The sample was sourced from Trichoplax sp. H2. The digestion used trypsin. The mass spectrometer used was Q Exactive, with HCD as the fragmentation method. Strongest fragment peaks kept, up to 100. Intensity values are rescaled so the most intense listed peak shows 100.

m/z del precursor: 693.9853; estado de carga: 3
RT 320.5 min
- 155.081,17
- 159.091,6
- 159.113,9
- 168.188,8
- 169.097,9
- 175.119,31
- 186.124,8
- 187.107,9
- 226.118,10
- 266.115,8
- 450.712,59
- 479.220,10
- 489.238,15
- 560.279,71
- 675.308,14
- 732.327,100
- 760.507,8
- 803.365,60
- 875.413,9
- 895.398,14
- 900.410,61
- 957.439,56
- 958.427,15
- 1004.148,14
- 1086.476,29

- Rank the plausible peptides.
  FGM[Oxidation]NDKVSVEGPAGDANAER
Certainty: 0.99

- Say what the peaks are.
    175.119 y1
  489.238 y4
  560.279 y5
  675.308 y6
  732.327 y7
  803.365 y8
  900.410 y9
  450.712 y9(2+)
  957.439 y10
  479.220 y10(2+)
  1086.476 y11
  895.398 b8
  958.427 y19-NH3(2+)
  155.081 int GP
  159.113 int VS-CO
  169.097 int PA
  187.107 int VS
  226.118 int GPA